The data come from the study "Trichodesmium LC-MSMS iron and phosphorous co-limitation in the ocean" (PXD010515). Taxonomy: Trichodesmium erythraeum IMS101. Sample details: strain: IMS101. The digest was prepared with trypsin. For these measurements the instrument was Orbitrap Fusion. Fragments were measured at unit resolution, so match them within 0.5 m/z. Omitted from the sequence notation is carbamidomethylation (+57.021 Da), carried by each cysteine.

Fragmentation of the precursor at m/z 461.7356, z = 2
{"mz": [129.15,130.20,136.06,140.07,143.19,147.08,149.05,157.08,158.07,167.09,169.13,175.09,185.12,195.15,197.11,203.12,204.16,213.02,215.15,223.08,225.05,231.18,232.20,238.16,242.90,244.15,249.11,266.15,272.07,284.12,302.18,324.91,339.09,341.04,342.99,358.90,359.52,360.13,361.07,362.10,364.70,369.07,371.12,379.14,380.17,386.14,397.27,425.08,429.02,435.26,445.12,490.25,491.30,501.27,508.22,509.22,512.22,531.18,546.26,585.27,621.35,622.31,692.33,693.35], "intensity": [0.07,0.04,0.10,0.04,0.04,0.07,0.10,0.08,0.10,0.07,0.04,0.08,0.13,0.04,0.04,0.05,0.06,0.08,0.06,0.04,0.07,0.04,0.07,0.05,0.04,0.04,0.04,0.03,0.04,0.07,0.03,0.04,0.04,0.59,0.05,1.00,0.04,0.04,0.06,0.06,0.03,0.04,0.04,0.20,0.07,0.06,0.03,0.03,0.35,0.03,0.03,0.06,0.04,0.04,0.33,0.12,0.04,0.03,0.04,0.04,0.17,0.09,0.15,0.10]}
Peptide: ETAIEFGR
ID confidence: toss-up
Alternatives: ETALEFGR, toss-up
I/L variants: identical fragment masses.
Peaks accounted for under the best match: y(1)-H2O at 157.08, y(1)-NH3 at 158.07, y(1) at 175.09, a(2) at 203.12, b(2)-H2O at 213.02, y(2) at 232.20, b(3)-H2O at 284.12, y(3) at 379.14, y(3) iso1 at 380.17, y(4)-H2O at 490.25, y(4) at 508.22, y(4) iso1 at 509.22, y(5) at 621.35, y(6) at 692.33